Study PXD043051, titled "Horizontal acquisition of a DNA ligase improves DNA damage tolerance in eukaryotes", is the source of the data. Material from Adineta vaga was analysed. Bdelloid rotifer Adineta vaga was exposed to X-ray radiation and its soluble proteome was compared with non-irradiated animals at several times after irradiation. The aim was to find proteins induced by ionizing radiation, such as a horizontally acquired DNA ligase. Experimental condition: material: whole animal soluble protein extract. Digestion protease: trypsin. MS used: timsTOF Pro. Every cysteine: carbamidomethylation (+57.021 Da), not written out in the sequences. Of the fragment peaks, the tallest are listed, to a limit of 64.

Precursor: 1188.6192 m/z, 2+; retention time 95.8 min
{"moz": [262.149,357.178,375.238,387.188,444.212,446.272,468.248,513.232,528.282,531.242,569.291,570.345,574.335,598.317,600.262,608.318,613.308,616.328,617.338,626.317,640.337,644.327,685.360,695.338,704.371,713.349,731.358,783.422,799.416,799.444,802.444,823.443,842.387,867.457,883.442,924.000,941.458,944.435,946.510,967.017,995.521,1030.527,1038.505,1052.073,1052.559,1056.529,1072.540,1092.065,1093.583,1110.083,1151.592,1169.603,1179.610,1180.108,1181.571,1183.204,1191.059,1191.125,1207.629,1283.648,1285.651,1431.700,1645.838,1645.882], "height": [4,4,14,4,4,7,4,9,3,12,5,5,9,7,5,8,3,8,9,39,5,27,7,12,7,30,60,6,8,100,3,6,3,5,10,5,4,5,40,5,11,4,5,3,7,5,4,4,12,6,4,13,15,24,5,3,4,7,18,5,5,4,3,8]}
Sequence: GDLSALSPELWNFFPQQALSR
Certainty: favoured, 65%
Alternative assignments: GDLSASLPELWNFFPQQALSR, outside chance, 20%
These differ by one swap of neighbours.
Fragment annotation under the best match: 262.149: y2, 375.238: y3, 387.188: int(DLSA), 444.212: b5, 446.272: y4, 574.335: y5, 626.317: b7-H2O, 644.327: b7, 685.360: y6-NH3, 799.444: y7, 946.510: y8, 967.017: y16^2, 1093.583: y9, 1151.592: b11-H2O, 1169.603: b11, 1179.610: prec-H2O^2, 1180.108: prec-NH3^2, 1207.629: y10, 1283.648: b12